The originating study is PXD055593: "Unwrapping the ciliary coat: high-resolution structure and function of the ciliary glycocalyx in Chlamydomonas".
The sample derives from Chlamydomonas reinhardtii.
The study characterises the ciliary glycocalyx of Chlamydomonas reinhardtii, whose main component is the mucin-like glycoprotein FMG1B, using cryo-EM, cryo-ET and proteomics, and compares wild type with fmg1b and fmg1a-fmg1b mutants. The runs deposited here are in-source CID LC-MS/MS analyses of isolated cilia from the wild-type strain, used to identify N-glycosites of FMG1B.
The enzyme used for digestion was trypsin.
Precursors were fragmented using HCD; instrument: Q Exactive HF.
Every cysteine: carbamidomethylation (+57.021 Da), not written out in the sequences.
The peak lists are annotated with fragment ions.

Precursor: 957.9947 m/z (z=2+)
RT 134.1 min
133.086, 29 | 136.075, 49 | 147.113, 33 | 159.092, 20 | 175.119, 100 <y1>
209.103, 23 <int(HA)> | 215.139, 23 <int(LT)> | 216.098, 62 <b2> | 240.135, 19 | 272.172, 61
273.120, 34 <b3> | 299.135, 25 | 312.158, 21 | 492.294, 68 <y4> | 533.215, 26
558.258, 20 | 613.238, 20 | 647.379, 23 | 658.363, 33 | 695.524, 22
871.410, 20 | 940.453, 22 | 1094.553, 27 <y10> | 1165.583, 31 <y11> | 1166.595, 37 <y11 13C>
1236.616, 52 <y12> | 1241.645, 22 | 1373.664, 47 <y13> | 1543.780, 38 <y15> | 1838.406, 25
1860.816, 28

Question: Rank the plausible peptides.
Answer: NTGVAVHAASGELTDAFVR 99%

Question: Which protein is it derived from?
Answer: E1 ubiquitin-activating enzyme (CHLRE_09g386400v5, A8J1C1), residues 125 to 143.

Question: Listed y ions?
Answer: y1, y4, y10, y11, y12, y13 and y15.

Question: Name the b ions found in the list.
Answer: b2 and b3.